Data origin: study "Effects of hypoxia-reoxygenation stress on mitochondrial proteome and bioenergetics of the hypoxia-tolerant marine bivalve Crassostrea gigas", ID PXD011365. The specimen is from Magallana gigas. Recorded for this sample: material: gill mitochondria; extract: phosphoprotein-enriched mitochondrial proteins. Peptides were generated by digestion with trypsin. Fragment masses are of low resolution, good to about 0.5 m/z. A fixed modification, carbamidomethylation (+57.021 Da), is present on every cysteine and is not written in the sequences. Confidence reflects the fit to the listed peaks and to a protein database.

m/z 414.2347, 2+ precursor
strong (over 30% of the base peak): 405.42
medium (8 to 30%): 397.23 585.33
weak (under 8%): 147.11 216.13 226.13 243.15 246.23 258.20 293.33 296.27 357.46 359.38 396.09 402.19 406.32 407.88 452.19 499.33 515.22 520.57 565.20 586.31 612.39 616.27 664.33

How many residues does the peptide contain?
Number of residues: 7.

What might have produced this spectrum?
QNPELVK, secure, 98%

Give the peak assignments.
y1: 147.11
b2-NH3: 226.13
b2: 243.15
y2: 246.23
y5 2+: 293.33
y3: 359.38
precursor-H2O 2+: 405.42
b4-NH3: 452.19
y5: 585.33
y5 iso1: 586.31
b6-NH3: 664.33